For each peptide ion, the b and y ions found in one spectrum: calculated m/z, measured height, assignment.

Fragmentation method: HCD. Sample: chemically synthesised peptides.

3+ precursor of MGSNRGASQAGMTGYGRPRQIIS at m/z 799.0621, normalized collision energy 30
- 189.069|11% (b2)
- 219.134|14% (y2)
- 276.101|10% (b3)
- 480.719|8% (b10^2)
- 509.230|40% (b11^2)
- 546.245|31% (b5)
- 573.823|11% (y10^2)
- 574.750|9% (b12^2)
- 624.346|15% (y11^2)
- 625.274|19% (b13^2)
- 653.785|10% (b14^2)
- 713.430|60% (y6)
- 718.377|17% (y13^2)
- 753.896|14% (y14^2)
- 761.336|12% (b8)
- 817.925|12% (y15^2)
- 841.878|73% (b17^2)
- 861.441|38% (y16^2)
- 889.394|21% (b9)
- 896.960|24% (y17^2)
- 925.471|100% (y18^2)
- 960.432|20% (b10)
- 968.455|14% (b19^2)
- 1017.453|38% (b11)
- 1148.494|19% (b12)

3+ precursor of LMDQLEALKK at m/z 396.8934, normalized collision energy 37
- 147.113|74% (y1)
- 230.168|4% (y4^2)
- 245.132|36% (b2)
- 275.208|100% (y2)
- 360.159|21% (b3)
- 388.292|37% (y3)
- 459.329|61% (y4)
- 488.217|8% (b4)
- 538.294|3% (y9^2)
- 588.372|46% (y5)
- 701.456|36% (y6)
- 944.541|12% (y8)

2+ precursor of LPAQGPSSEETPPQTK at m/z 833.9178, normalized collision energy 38
- 147.113|15% (y1)
- 211.144|17% (b2)
- 248.160|14% (y2)
- 282.181|14% (b3)
- 410.240|6% (b4)
- 473.272|21% (y4)
- 570.325|100% (y5)
- 671.372|12% (y6)
- 929.457|4% (y8)
- 996.463|5% (b10)
- 1016.490|5% (y9)
- 1103.521|4% (y10)
- 1200.574|9% (y11)
- 1257.596|12% (y12)
- 1456.691|4% (y14)

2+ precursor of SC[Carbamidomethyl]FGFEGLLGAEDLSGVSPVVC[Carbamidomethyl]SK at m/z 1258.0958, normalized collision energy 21
- 147.113|2% (y1)
- 234.145|11% (y2)
- 248.070|2% (b2)
- 394.175|52% (y3)
- 395.138|1% (b3)
- 452.160|3% (b4)
- 493.244|32% (y4)
- 592.312|2% (y5)
- 599.228|8% (b5)
- 689.365|66% (y6)
- 728.271|16% (b6)
- 776.397|100% (y7)
- 785.292|5% (b7)
- 875.466|6% (y8)
- 898.376|23% (b8)
- 932.487|27% (y9)
- 958.985|2% (y19^2)
- 1011.460|38% (b9)
- 1019.519|26% (y10)
- 1032.520|3% (y20^2)
- 1061.030|5% (y21^2)
- 1068.482|8% (b10)
- 1132.603|10% (y11)
- 1134.564|11% (y22^2)
- 1139.519|13% (b11)
- 1214.580|1% (y23^2)
- 1247.630|16% (y12)
- 1268.562|10% (b12)
- 1376.673|18% (y13)
- 1383.589|7% (b13)
- 1447.710|10% (y14)
- 1496.673|10% (b14)
- 1504.731|52% (y15)
- 1583.705|8% (b15)
- 1617.815|19% (y16)
- 1640.726|2% (b16)
- 1730.899|3% (y17)
- 1739.795|24% (b17)
- 1787.921|10% (y18)
- 1826.827|11% (b18)
- 1916.963|3% (y19)

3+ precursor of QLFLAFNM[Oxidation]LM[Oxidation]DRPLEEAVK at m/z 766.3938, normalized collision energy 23
- 147.113|3% (y1)
- 242.150|35% (b2)
- 246.181|1% (y2)
- 389.218|23% (b3)
- 446.261|1% (y4)
- 471.274|2% (y8^2)
- 502.302|8% (b4)
- 573.340|7% (b5)
- 602.306|4% (y10^2)
- 658.848|3% (y11^2)
- 720.408|3% (b6)
- 732.365|5% (y12^2)
- 785.440|1% (y7)
- 789.387|37% (y13^2)
- 834.451|1% (b7)
- 862.921|94% (y14^2)
- 898.440|100% (y15^2)
- 941.541|1% (y8)
- 954.982|38% (y16^2)
- 1028.516|69% (y17^2)
- 1085.058|3% (y18^2)

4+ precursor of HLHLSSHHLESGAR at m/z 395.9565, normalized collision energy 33
- 175.119|41% (y1)
- 194.608|26% (b3^2)
- 246.156|7% (y2)
- 251.150|70% (b2)
- 294.666|10% (b5^2)
- 303.178|16% (y3)
- 317.163|8% (b8^3)
- 385.201|37% (y7^2)
- 388.209|48% (b3)
- 390.210|100% (y4)
- 406.712|31% (b7^2)
- 444.225|10% (y12^3)
- 453.731|14% (y8^2)
- 475.241|28% (b8^2)
- 481.920|7% (y13^3)
- 497.247|19% (y9^2)
- 519.252|100% (y5)
- 540.763|49% (y10^2)
- 588.325|7% (b5)
- 597.305|14% (y11^2)
- 632.336|71% (y6)
- 675.357|7% (b6)
- 769.395|46% (y7)
- 812.416|15% (b7)

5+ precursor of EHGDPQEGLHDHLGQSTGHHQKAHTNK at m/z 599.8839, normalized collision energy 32
- 147.113|17% (y1)
- 167.092|3% (y4^3)
- 261.156|25% (y2)
- 267.109|89% (b2)
- 268.609|4% (b5^2)
- 324.130|12% (b3)
- 332.638|16% (b6^2)
- 362.203|26% (y3)
- 397.159|8% (b7^2)
- 413.730|7% (y7^2)
- 425.670|7% (b8^2)
- 439.157|74% (b4)
- 449.229|11% (y12^3)
- 451.525|3% (b12^3)
- 482.260|57% (y8^2)
- 491.915|7% (y13^3)
- 499.262|17% (y4)
- 508.227|22% (b14^3)
- 510.922|7% (y14^3)
- 536.210|22% (b5)
- 548.617|19% (y15^3)
- 550.789|6% (y9^2)
- 550.913|8% (b15^3)
- 570.299|26% (y5)
- 579.300|29% (y10^2)
- 594.303|13% (y16^3)
- 629.824|30% (y11^2)
- 632.646|7% (y17^3)
- 664.269|28% (b6)
- 673.340|100% (y12^2)
- 676.784|53% (b12^2)
- 678.332|66% (y18^3)
- 698.394|27% (y6)
- 716.026|17% (y19^3)
- 733.326|4% (b13^2)
- 735.034|100% (y20^3)
- 737.369|21% (y13^2)
- 761.837|7% (b14^2)
- 765.880|99% (y14^2)
- 778.048|82% (y21^3)
- 793.311|6% (b7)
- 820.734|7% (y22^3)
- 822.422|17% (y15^2)
- 825.866|5% (b15^2)
- 826.453|18% (y7)
- 850.333|15% (b8)
- 853.085|12% (y23^3)
- 890.951|11% (y16^2)
- 891.427|10% (y24^3)
- 948.465|9% (y17^2)
- 963.512|9% (y8)
- 1215.503|4% (b11)

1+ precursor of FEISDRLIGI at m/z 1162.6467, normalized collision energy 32
- 277.118|14% (b2)
- 390.202|10% (b3)
- 571.393|100% (y5)
- 686.420|9% (y6)
- 748.362|35% (b6)
- 861.446|14% (b7)
- 886.536|70% (y8)
- 974.531|11% (b8)
- 1031.552|15% (b9)